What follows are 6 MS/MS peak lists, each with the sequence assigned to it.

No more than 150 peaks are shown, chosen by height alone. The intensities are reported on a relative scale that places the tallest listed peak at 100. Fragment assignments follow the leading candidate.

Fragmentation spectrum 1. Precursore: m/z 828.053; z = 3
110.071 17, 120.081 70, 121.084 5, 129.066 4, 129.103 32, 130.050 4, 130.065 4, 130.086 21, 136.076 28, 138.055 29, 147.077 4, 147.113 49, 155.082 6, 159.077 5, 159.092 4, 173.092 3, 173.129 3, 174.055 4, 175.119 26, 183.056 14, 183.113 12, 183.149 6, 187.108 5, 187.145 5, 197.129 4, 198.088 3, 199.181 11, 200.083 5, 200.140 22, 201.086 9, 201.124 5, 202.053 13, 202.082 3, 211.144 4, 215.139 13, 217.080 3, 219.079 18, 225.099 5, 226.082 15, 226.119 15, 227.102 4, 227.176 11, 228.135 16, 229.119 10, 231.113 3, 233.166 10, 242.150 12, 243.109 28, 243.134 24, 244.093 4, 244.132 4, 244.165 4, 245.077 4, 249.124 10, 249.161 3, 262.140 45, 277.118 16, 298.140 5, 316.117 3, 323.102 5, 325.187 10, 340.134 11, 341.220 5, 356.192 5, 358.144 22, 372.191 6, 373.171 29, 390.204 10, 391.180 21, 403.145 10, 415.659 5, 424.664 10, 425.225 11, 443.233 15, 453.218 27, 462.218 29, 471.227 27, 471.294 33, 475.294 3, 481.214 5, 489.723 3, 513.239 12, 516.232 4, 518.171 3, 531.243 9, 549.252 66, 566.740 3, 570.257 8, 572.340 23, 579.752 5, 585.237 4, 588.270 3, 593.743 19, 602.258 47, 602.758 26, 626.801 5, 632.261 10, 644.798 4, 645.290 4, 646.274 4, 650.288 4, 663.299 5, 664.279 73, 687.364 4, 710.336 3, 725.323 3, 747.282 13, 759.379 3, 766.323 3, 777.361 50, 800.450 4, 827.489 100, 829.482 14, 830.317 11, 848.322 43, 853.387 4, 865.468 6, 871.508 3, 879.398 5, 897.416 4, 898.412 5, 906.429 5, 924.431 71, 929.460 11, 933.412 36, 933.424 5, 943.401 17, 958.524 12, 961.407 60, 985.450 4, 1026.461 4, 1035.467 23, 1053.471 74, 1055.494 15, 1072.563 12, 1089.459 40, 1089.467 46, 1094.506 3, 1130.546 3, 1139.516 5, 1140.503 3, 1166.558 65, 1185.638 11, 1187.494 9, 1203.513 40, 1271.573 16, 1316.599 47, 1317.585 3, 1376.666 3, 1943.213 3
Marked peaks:
m/z 147.113: y1
m/z 262.140: y2
m/z 391.180: y3
m/z 462.218: y4
m/z 549.252: y5
m/z 664.279: y6
m/z 777.361: y7
m/z 924.431: y8
m/z 1053.471: y9
m/z 1166.558: y10
m/z 219.079: b2
m/z 747.282: b6
m/z 848.322: b7
m/z 424.664: b7^2
m/z 961.407: b8
m/z 481.214: b8^2
m/z 1089.467: b9
m/z 1203.513: b10
m/z 602.258: b10^2
m/z 1316.599: b11
m/z 853.387: b14^2
m/z 129.103: y1-H2O
m/z 130.086: y1-NH3
m/z 244.132: y2-H2O
m/z 373.171: y3-H2O
m/z 531.243: y5-H2O
m/z 646.274: y6-H2O
m/z 906.429: y8-H2O
m/z 1035.467: y9-H2O
m/z 1376.666: y12-NH3
m/z 155.082: b2-CH4SO
m/z 830.317: b7-H2O
m/z 415.659: b7-H2O^2
m/z 897.416: b8-CH4SO
m/z 943.401: b8-H2O
m/z 1139.516: b10-CH4SO
m/z 593.743: b10-NH3^2
m/z 650.288: b11-NH3^2
m/z 933.412: a8
m/z 159.077: internal-SA
m/z 173.092: internal-AE-CO
m/z 187.145: internal-TL-CO
m/z 197.129: internal-TL-H2O
m/z 199.181: internal-LL-CO
m/z 200.140: internal-NL-CO
m/z 201.086: internal-AE
m/z 201.124: internal-LD-CO
m/z 215.139: internal-TL
m/z 217.080: internal-DT
m/z 227.176: internal-LL
m/z 228.135: internal-NL
m/z 229.119: internal-LD
m/z 242.150: internal-LQ
m/z 243.109: internal-QN
m/z 243.134: internal-LE
m/z 245.077: internal-ED
m/z 249.124: internal-EF-CO
m/z 277.118: internal-EF
m/z 316.117: internal-AED
m/z 341.220: internal-NLL
m/z 356.192: internal-LQN
m/z 372.191: internal-LEF-H2O
m/z 390.204: internal-LEF
m/z 403.145: internal-DSAE
m/z 110.071: Imm-H
m/z 120.081: Imm-F
m/z 121.084: Imm-F isotope
m/z 602.758: b10^2 isotope
m/z 898.412: b8-CH4SO isotope
Candidates, best first:
  AM(+15.99)EFHDTLQNLLEFLDSAEDK (very strong)
Modified residues: oxidation on M2; Chemical formula: C108H164N26O39S; Intensity explained: 65%; Measured neutral mass: 2481.137 Da

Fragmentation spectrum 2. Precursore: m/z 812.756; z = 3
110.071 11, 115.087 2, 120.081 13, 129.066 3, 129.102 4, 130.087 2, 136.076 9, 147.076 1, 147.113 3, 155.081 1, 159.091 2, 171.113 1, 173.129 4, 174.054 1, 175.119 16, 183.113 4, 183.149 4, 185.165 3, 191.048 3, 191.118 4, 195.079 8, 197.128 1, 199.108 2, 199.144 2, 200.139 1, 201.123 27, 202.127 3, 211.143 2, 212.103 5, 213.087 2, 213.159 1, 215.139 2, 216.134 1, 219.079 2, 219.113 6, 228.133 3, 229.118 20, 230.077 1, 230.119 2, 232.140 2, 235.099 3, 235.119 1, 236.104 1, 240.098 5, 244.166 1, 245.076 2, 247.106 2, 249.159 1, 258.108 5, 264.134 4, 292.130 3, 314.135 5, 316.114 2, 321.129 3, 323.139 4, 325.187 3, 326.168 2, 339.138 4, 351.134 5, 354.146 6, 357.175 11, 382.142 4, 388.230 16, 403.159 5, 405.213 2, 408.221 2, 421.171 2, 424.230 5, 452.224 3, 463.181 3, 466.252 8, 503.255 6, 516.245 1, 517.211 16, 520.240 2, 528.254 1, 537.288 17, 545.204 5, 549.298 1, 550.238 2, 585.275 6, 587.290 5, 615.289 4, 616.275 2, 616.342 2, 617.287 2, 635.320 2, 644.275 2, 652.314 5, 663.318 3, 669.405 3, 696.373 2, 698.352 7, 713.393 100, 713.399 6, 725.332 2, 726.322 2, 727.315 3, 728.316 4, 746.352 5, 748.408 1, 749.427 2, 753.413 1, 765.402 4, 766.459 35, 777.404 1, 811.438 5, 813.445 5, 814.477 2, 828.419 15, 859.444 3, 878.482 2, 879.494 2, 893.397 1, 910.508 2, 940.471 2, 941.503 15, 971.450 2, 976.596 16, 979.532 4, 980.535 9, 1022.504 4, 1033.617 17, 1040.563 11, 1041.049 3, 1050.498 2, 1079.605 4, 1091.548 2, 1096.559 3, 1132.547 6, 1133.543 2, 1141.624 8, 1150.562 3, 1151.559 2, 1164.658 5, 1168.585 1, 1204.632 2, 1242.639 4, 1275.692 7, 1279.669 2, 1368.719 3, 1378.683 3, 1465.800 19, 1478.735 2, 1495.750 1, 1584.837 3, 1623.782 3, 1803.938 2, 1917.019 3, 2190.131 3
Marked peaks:
m/z 175.119: y1
m/z 388.230: y3
m/z 503.255: y4
m/z 616.342: y5
m/z 713.393: y6
m/z 828.419: y7
m/z 941.503: y8
m/z 1040.563: y9
m/z 1141.624: y10
m/z 1465.800: y13
m/z 1803.938: y16
m/z 1917.019: y17
m/z 229.118: b2
m/z 357.175: b3
m/z 520.240: b4
m/z 971.450: b8
m/z 1495.750: b13
m/z 696.373: y6-NH3
m/z 1584.837: y14-H2O
m/z 2190.131: y19-H2O
m/z 1050.498: b9-H2O
m/z 1378.683: b12-H2O
m/z 1478.735: b13-NH3
m/z 201.123: a2
m/z 183.149: internal-PL-CO
m/z 185.165: internal-VI-CO
m/z 197.128: internal-IT-H2O
m/z 200.139: internal-NI-CO
m/z 211.143: internal-PL
m/z 212.103: internal-PN
m/z 213.087: internal-DP
m/z 213.159: internal-VI
m/z 215.139: internal-IT
m/z 228.133: internal-NI
m/z 230.077: internal-DN
m/z 235.119: internal-HP
m/z 240.098: internal-EQ-H2O
m/z 258.108: internal-EQ
m/z 264.134: internal-QY-CO
m/z 292.130: internal-QY
m/z 321.129: internal-SNH-H2O
m/z 325.187: internal-PNI
m/z 326.168: internal-IDP
m/z 339.138: internal-SNH
m/z 403.159: internal-EQY-H2O
m/z 405.213: internal-QYL
m/z 421.171: internal-EQY
m/z 452.224: internal-LSNH
m/z 110.071: Imm-H
m/z 136.076: Imm-Y
m/z 202.127: a2 isotope
m/z 230.119: b2 isotope
Candidates, best first:
  VEQYLSNHPNITVIDPLDNVR (very strong)
Modified residues: none; Chemical formula: C107H170N30O35; Intensity explained: 49%; Measured neutral mass: 2435.246 Da

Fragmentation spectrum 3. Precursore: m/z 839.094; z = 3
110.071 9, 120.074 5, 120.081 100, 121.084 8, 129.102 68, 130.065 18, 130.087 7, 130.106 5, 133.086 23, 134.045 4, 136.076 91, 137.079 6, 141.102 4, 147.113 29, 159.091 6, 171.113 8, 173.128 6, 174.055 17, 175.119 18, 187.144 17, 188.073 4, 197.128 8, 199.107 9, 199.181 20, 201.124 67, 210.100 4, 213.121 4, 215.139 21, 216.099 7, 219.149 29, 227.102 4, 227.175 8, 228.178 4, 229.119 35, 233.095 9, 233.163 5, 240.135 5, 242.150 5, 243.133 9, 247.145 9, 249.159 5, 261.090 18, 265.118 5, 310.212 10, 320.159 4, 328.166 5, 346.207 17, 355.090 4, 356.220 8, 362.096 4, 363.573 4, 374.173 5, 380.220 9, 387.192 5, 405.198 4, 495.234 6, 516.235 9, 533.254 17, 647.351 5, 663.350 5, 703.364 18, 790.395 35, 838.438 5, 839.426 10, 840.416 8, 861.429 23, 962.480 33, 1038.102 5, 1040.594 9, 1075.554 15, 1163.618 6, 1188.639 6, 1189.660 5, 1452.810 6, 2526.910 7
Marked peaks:
m/z 147.113: y1
m/z 405.198: y3
m/z 533.254: y4
m/z 703.364: y6
m/z 790.395: y7
m/z 861.429: y8
m/z 962.480: y9
m/z 1075.554: y10
m/z 1188.639: y11
m/z 229.119: b2
m/z 129.102: y1-H2O
m/z 130.087: y1-NH3
m/z 387.192: y3-H2O
m/z 516.235: y4-NH3
m/z 374.173: b3-H2O
m/z 201.124: a2
m/z 216.099: internal-ASG
m/z 136.076: Imm-Y
m/z 130.106: y1-H2O isotope
m/z 137.079: Imm-Y isotope
Candidates, best first:
  DIYTGDC(+57.02)IYILIITASGIQEEK (strong)
Modified residues: carbamidomethylation on C7; Chemical formula: C112H179N25O38S; Intensity explained: 46%; Source protein: Proteasome subunit beta type-1 (LOC118265820, A0A2H1W3L5); Measured neutral mass: 2514.260 Da

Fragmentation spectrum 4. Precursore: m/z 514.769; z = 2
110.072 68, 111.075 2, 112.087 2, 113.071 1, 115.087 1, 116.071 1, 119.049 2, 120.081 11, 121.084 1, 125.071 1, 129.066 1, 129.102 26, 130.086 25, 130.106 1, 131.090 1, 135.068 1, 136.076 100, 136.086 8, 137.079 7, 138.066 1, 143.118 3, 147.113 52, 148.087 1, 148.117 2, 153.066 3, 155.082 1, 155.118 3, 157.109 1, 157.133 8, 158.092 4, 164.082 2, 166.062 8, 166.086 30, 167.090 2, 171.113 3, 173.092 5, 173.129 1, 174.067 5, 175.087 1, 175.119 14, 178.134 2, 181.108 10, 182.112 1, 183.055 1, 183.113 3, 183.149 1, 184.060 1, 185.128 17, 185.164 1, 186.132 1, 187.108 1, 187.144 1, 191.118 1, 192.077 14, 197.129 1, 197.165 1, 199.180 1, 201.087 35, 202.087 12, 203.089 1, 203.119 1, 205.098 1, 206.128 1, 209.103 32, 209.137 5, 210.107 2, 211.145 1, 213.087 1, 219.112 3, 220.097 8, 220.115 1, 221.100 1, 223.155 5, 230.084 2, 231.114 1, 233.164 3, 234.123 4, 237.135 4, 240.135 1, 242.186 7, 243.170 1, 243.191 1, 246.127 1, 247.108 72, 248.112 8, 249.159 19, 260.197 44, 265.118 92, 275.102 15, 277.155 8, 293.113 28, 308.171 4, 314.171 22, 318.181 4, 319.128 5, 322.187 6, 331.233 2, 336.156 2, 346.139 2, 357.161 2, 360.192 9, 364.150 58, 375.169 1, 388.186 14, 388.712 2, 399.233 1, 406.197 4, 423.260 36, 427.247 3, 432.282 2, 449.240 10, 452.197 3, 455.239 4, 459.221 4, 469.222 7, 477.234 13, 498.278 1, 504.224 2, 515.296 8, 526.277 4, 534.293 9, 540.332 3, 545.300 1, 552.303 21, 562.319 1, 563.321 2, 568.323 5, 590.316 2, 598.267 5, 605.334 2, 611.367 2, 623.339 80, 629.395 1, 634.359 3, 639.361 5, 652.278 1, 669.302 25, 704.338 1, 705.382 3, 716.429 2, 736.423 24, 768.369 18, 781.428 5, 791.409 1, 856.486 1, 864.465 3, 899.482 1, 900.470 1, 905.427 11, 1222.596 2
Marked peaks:
m/z 147.113: y1
m/z 260.197: y2
m/z 423.260: y3
m/z 552.303: y4
m/z 623.339: y5
m/z 736.423: y6
m/z 899.482: y7
m/z 293.113: b2
m/z 406.197: b3
m/z 477.234: b4
m/z 129.102: y1-H2O
m/z 130.086: y1-NH3
m/z 242.186: y2-H2O
m/z 243.170: y2-NH3
m/z 534.293: y4-H2O
m/z 605.334: y5-H2O
m/z 275.102: b2-H2O
m/z 388.186: b3-H2O
m/z 459.221: b4-H2O
m/z 265.118: a2
m/z 449.240: a4
m/z 157.133: internal-IA-CO
m/z 173.092: internal-AE-CO
m/z 185.128: internal-IA
m/z 201.087: internal-AE
m/z 249.159: internal-YI-CO
m/z 277.155: internal-YI
m/z 314.171: internal-IAE
m/z 346.139: internal-AEY-H2O
m/z 364.150: internal-AEY
m/z 136.076: Imm-Y
m/z 130.106: y1-H2O isotope
m/z 131.090: y1-NH3 isotope
m/z 137.079: Imm-Y isotope
m/z 148.117: y1 isotope
m/z 186.132: internal-IA isotope
m/z 243.191: y2-H2O isotope
Candidates, best first:
  EYIAEYLK (very strong)
Modified residues: none; Chemical formula: C49H73N9O15; Intensity explained: 59%; Source protein: GDP-fucose protein O-fucosyltransferase 2 (LOC118278882, A0A9R0ERP7); Measured neutral mass: 1027.523 Da

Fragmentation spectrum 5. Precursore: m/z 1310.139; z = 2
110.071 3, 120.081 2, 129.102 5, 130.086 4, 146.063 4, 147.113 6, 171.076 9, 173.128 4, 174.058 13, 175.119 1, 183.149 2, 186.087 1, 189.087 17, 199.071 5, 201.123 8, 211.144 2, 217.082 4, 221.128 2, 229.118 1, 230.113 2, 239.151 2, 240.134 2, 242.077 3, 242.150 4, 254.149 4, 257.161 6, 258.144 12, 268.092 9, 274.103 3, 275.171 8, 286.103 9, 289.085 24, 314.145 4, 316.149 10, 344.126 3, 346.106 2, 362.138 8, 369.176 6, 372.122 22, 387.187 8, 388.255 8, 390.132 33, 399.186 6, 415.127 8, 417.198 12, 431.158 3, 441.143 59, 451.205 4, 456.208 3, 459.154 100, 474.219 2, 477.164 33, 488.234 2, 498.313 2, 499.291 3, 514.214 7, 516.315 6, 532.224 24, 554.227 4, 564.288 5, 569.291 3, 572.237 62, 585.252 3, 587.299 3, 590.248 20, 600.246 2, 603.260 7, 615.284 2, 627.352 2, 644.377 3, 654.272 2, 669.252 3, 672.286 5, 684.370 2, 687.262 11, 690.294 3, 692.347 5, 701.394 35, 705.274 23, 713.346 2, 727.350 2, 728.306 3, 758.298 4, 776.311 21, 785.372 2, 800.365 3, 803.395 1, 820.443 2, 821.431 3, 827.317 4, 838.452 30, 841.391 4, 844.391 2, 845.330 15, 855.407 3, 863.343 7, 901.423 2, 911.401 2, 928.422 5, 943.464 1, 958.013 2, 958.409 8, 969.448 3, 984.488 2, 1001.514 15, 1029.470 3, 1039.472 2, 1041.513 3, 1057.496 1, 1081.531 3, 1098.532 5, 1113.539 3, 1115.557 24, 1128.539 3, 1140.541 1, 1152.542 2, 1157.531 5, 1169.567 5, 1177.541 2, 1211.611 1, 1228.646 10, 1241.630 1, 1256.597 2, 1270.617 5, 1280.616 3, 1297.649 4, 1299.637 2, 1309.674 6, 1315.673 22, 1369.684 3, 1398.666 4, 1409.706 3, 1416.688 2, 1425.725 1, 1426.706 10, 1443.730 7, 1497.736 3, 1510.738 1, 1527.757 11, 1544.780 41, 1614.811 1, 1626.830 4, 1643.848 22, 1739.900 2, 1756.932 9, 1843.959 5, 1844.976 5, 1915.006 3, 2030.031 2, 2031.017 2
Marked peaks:
m/z 147.113: y1
m/z 275.171: y2
m/z 388.255: y3
m/z 516.315: y4
m/z 644.377: y5
m/z 701.394: y6
m/z 838.452: y7
m/z 1001.514: y8
m/z 1115.557: y9
m/z 1228.646: y10
m/z 1315.673: y11
m/z 1443.730: y12
m/z 1544.780: y13
m/z 1643.848: y14
m/z 1756.932: y15
m/z 1843.959: y16
m/z 1915.006: y17
m/z 2030.031: y18
m/z 174.058: b1
m/z 289.085: b2
m/z 390.132: b3
m/z 477.164: b4
m/z 590.248: b5
m/z 705.274: b6
m/z 776.311: b7
m/z 863.343: b8
m/z 129.102: y1-H2O
m/z 130.086: y1-NH3
m/z 257.161: y2-H2O
m/z 258.144: y2-NH3
m/z 499.291: y4-NH3
m/z 684.370: y6-NH3
m/z 821.431: y7-NH3
m/z 984.488: y8-NH3
m/z 1098.532: y9-NH3
m/z 1211.611: y10-NH3
m/z 1425.725: y12-H2O
m/z 1426.706: y12-NH3
m/z 1527.757: y13-NH3
m/z 1626.830: y14-NH3
m/z 1739.900: y15-NH3
m/z 372.122: b3-H2O
m/z 459.154: b4-H2O
m/z 572.237: b5-H2O
m/z 687.262: b6-H2O
m/z 758.298: b7-H2O
m/z 845.330: b8-H2O
m/z 958.409: b9-H2O
m/z 146.063: a1
m/z 362.138: a3
m/z 171.076: internal-TS-H2O
m/z 173.128: internal-SL-CO
m/z 186.087: internal-GQ
m/z 189.087: internal-TS
m/z 199.071: internal-DT-H2O
m/z 201.123: internal-SL
m/z 217.082: internal-DT
m/z 229.118: internal-LD
m/z 230.113: internal-TQ
m/z 242.150: internal-QL
m/z 274.103: internal-DAS
m/z 314.145: internal-GQQ
m/z 316.149: internal-SLD
m/z 387.187: internal-SLDA
m/z 417.198: internal-DTSL
m/z 451.205: internal-HGQQ
m/z 110.071: Imm-H
m/z 1844.976: y16 isotope
Candidates, best first:
  (+42.01)-MDTSLDASLVTQSINYHGQQLQK (very strong)
Modified residues: acetylation on the N-terminus; Chemical formula: C111H179N31O40S; Intensity explained: 72%; Measured neutral mass: 2618.263 Da

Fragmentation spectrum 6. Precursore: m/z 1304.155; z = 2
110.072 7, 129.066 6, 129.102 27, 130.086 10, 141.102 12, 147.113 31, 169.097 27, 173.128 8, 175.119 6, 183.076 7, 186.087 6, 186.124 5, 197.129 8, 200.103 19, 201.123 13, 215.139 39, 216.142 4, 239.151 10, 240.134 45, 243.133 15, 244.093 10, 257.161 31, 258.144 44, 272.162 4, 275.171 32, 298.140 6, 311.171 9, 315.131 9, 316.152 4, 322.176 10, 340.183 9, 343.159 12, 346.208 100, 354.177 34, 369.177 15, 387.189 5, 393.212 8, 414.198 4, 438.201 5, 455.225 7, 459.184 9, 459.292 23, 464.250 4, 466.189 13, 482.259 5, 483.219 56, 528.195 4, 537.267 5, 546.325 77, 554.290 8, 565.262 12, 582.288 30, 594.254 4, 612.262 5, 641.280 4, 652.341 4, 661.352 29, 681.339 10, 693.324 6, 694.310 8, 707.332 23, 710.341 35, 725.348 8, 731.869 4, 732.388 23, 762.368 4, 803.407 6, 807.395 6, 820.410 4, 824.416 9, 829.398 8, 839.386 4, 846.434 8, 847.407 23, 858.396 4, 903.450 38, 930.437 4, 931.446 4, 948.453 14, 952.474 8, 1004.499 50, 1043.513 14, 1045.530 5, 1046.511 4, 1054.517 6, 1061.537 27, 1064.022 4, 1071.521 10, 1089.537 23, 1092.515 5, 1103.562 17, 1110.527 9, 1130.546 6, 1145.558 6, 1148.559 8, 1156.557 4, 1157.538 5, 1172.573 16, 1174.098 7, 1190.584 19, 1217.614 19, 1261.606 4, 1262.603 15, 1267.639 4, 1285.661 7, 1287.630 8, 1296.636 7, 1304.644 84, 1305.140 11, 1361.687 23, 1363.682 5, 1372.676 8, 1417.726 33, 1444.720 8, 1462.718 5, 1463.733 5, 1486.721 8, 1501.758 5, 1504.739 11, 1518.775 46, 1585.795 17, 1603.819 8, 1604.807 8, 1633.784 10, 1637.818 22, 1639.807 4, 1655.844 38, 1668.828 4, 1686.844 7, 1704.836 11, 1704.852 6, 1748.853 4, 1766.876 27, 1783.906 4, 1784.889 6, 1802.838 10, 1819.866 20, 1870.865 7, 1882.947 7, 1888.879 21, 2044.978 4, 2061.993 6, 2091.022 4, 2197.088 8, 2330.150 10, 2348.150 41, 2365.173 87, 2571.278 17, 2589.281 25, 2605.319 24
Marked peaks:
m/z 147.113: y1
m/z 275.171: y2
m/z 346.208: y3
m/z 459.292: y4
m/z 546.325: y5
m/z 661.352: y6
m/z 732.388: y7
m/z 846.434: y8
m/z 903.450: y9
m/z 1004.499: y10
m/z 1103.562: y11
m/z 1217.614: y12
m/z 1417.726: y14
m/z 1518.775: y15
m/z 1655.844: y16
m/z 1783.906: y17
m/z 1882.947: y18
m/z 2197.088: y21
m/z 2365.173: y23
m/z 243.133: b2
m/z 340.183: b3
m/z 482.259: b5
m/z 725.348: b7
m/z 824.416: b8
m/z 952.474: b9
m/z 1089.537: b10
m/z 1190.584: b11
m/z 652.341: b12^2
m/z 1504.739: b14
m/z 1603.819: b15
m/z 1704.836: b16
m/z 2061.993: b20
m/z 129.102: y1-H2O
m/z 130.086: y1-NH3
m/z 257.161: y2-H2O
m/z 258.144: y2-NH3
m/z 829.398: y8-NH3
m/z 1287.630: y13-NH3
m/z 1501.758: y15-NH3
m/z 1637.818: y16-H2O
m/z 1766.876: y17-NH3
m/z 1054.517: y20-H2O^2
m/z 2348.150: y23-NH3
m/z 1174.098: y23-H2O^2
m/z 322.176: b3-H2O
m/z 393.212: b4-H2O
m/z 464.250: b5-H2O
m/z 707.332: b7-H2O
m/z 807.395: b8-NH3
m/z 1071.521: b10-H2O
m/z 1172.573: b11-H2O
m/z 1285.661: b12-H2O
m/z 1372.676: b13-H2O
m/z 1486.721: b14-H2O
m/z 1585.795: b15-H2O
m/z 1686.844: b16-H2O
m/z 2044.978: b20-NH3
m/z 215.139: a2
m/z 1061.537: a10
m/z 141.102: internal-PA-CO
m/z 169.097: internal-PA
m/z 173.128: internal-LS-CO
m/z 186.087: internal-AN
m/z 200.103: internal-AQ
m/z 201.123: internal-LS
m/z 240.134: internal-PAA
m/z 244.093: internal-NE
m/z 272.162: internal-SIA
m/z 298.140: internal-DSI-H2O
m/z 315.131: internal-ANE
m/z 316.152: internal-DSI
m/z 343.159: internal-NEV
m/z 354.177: internal-PAAN
m/z 387.189: internal-ADSI
m/z 414.198: internal-ANEV
m/z 483.219: internal-PAANE
m/z 582.288: internal-PAANEV
m/z 110.072: Imm-H
m/z 216.142: a2 isotope
Candidates, best first:
  EIPAANEVQHTLSNVTGNADSIAQK (very strong)
Modified residues: none; Chemical formula: C109H179N33O41; Intensity explained: 69%; Measured neutral mass: 2606.295 Da

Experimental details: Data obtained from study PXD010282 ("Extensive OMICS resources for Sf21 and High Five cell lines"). The study's record names Spodoptera frugiperda and Trichoplusia ni. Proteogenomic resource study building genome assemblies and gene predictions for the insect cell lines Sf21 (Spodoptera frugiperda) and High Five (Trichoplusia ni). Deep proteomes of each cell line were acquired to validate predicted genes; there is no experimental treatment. Digestion of the proteins employed trypsin. Note that fragments of known charge are reported as if singly charged.